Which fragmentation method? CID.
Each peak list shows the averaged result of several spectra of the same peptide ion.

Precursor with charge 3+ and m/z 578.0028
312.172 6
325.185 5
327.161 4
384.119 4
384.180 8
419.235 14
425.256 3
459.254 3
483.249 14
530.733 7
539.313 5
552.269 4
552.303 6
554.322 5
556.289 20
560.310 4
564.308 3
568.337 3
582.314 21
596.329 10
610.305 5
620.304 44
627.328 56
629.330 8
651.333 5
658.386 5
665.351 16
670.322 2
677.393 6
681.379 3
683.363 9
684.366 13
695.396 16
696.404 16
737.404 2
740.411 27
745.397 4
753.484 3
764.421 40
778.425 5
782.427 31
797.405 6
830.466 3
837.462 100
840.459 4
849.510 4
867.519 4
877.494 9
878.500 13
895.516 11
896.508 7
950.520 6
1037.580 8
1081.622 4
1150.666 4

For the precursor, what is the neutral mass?
1730.987 Da; that is (m/z − 1.00728) times 3.

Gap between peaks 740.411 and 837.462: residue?
Observed 97.051, residue mass 97.053, matched to proline (P).

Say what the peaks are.
312.172 → y2+
425.256 → y3+
556.289 → y4+
627.328 → y5+
740.411 → y6+
837.462 → y7+
419.235 → y7++
1037.580 → y9+
1150.666 → y10+
325.185 → b3+
483.249 → b5+
582.314 → b6+
695.396 → b7+
782.427 → b8+
895.516 → b9+
610.305 → y5-NH3+
564.308 → b6-H2O+
677.393 → b7-H2O+
764.421 → b8-H2O+
877.494 → b9-H2O+
554.322 → a6+
867.519 → a9+
384.180 → internal PQGT
596.329 → internal PQGTVI
896.508 → b9+ 13C

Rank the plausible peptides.
VPQGTVISIPIAMLHR - near certain